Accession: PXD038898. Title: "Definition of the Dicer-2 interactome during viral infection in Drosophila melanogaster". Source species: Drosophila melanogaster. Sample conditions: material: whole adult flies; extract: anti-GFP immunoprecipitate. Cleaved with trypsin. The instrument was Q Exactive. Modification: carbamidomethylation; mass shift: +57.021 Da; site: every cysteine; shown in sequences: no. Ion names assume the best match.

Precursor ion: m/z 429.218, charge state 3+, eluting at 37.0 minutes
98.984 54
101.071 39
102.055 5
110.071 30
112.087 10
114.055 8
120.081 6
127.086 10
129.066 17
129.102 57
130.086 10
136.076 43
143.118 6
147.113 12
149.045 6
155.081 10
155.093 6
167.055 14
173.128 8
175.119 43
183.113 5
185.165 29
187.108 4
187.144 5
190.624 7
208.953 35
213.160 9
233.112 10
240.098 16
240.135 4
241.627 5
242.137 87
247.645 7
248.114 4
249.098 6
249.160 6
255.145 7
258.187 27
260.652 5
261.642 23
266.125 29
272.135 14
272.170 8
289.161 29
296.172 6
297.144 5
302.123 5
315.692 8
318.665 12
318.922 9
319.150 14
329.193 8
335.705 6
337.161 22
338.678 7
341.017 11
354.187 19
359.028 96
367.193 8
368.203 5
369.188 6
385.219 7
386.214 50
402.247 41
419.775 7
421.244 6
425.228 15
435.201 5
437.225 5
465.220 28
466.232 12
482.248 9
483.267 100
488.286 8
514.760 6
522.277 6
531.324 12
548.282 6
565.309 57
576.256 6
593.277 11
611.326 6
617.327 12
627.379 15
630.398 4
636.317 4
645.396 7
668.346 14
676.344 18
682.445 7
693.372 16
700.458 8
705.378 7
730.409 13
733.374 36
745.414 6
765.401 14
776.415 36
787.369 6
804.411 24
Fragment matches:
y1 +R 175.119
y2 +N 289.161
y3 +L 402.247
y4 +Y 565.309
y5 +Q 693.372
b2 +HQ 266.125
b3 +A 337.161
b4 +Q 465.220
b4++ 233.112
b5 +Q 593.277
b5++ 297.144
y2-NH3 272.135
y3-NH3 385.219
y4-NH3 548.282
y5-NH3 676.344
y5-NH3++ 338.678
b2-H2O 248.114
b2-NH3 249.098
b3-H2O 319.150
b5-NH3 576.256
a4 437.225
imm. Q 101.071
imm. H 110.071
imm. R-NH3 112.087
imm. Y 136.076
Best hit: HQAQQQYLNR - almost certain, 99%
Chemical formula: C54H84N20O17
Bonds covered: 8 of 9
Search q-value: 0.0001
From protein: Protein cup (cup, Q9VMA3)
Neutral mass: 1284.632 Da
Likely also present: GGPRGPPGGAPGGPR, charge 3, m/z 429.56; its peaks: y2 272.170, y3 329.193, b4 368.203, y4 386.214, b5 425.228, y5 483.267, b6 522.277, y7 611.326, y8 668.346, b9 733.374, y9 765.401, b10 804.411